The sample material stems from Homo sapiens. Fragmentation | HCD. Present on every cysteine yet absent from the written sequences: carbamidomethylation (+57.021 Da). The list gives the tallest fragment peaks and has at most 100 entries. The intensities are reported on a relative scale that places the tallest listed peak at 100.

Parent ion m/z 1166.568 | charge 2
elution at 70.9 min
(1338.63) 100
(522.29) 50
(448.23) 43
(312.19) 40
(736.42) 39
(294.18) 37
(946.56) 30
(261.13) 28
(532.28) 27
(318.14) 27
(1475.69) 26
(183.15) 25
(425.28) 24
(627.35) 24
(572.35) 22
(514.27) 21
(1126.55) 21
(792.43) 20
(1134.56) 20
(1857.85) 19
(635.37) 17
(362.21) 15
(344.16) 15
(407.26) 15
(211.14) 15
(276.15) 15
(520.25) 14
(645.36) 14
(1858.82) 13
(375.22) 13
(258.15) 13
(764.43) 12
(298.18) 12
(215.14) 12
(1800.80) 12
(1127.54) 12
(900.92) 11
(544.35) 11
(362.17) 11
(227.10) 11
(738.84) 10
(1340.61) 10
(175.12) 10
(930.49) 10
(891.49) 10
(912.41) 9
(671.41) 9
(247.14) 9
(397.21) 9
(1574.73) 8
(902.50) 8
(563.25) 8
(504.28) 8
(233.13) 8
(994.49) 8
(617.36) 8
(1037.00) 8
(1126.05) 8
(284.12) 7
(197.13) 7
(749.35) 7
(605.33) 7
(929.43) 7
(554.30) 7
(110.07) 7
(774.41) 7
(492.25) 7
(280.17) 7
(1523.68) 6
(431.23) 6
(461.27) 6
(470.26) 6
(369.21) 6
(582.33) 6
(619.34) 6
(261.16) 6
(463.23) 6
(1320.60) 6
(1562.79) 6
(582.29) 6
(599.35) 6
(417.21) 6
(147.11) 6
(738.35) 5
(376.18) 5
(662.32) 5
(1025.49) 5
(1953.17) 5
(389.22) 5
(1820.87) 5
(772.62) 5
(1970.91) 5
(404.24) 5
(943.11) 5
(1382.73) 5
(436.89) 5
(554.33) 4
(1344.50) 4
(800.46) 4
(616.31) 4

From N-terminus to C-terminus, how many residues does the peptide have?
The peptide is 20 residues long.

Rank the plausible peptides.
M(ox)LTLGPEVHPDTIYSVDWSR
Certainty: 99%

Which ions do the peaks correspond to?
175.12 y1 | 448.23 y3 | 563.25 y4 | 662.32 y5 | 749.35 y6 | 912.41 y7 | 1025.49 y8 | 1126.55 y9 | 1338.63 y11 | 1475.69 y12 | 738.35 y12(2+) | 900.92 y15(2+) | 1857.85 y16 | 929.43 y16(2+) | 261.13 b2 | 362.17 b3 | 532.28 b5 | 994.49 b9 | 1320.60 y11-18 | 197.13 b2-64 | 298.18 b3-64 | 344.16 b3-18 | 514.27 b5-18 | 233.13 a2 | 504.28 a5 | 1134.56 p-64(2+) | 284.12 internal GPE | 369.21 internal TLGP | 397.21 internal LGPE | 463.23 internal PEVH | 110.07 imm. H

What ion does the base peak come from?
It is y11 at m/z 1338.63: the last 11 residues (PDTIYSVDWSR), charge 1+.